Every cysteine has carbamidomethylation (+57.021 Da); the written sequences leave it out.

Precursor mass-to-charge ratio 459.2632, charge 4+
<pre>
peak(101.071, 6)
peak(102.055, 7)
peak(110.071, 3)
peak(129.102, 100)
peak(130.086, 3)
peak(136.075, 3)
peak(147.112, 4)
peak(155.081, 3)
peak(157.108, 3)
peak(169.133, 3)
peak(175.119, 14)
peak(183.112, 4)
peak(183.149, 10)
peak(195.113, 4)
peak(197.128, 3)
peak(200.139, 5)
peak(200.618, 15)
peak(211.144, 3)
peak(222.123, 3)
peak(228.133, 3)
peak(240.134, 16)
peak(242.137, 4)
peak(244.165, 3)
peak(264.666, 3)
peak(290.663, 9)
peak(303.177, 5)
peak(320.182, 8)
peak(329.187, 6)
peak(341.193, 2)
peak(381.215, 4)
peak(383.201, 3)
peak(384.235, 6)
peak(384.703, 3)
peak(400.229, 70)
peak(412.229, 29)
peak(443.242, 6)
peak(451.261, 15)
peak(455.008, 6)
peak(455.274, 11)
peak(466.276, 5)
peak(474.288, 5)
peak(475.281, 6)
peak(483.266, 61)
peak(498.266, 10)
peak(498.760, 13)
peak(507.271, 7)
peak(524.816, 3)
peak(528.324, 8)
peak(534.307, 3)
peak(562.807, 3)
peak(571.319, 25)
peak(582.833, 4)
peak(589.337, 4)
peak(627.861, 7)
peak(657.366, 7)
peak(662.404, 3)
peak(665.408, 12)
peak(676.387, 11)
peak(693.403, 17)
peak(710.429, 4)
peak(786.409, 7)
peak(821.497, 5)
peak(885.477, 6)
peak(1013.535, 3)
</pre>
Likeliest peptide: RPSAAPIKQVEEKPQR
Probability correct: 99%
Alternative assignments: -
Chemical formula: C79H136N26O24; Cleavages seen: 13 of 15; Protein match: Cytoskeleton-associated protein 5 (CKAP5, Q14008); Location: 1426-1441; Protein's organism: Homo sapiens; Residues whose order the peaks leave open: R1-S3
Peak annotations: 101.07: immonium Q, 102.06: immonium E, 157.11: y1-H2O, 175.12: y1, 183.15: PI-CO internal, 200.14: QV-CO internal, 200.62: y3++, 211.14: PI internal, 228.13: QV internal, 240.13: AAP internal, 242.14: b5++, 264.67: y4++, 290.66: b6++, 303.18: y2, 320.18: y5-H2O++, 329.19: y5++, 341.19: b3, 381.22: y9+++, 383.20: y3-NH3, 384.24: a4, 384.70: y6-H2O++, 400.23: y3, 412.23: b4, 443.24: y7++, 451.26: y11+++, 455.01: precursor-NH3++++, 455.27: a5, 466.28: b9-H2O++, 475.28: b9++, 483.27: b5, 498.27: y8-H2O++, 498.76: y8-NH3++, 507.27: y8++, 524.82: b10++, 528.32: y4, 562.81: y9-NH3++, 571.32: y9++, 589.34: b11++, 627.86: y10++, 657.37: y5, 665.41: a7, 676.39: y11++, 693.40: b7, 786.41: y6, 821.50: b8, 885.48: y7, 1013.54: y8

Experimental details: The specimen is from Homo sapiens. Cleaved with trypsin. Peptides were fragmented with HCD.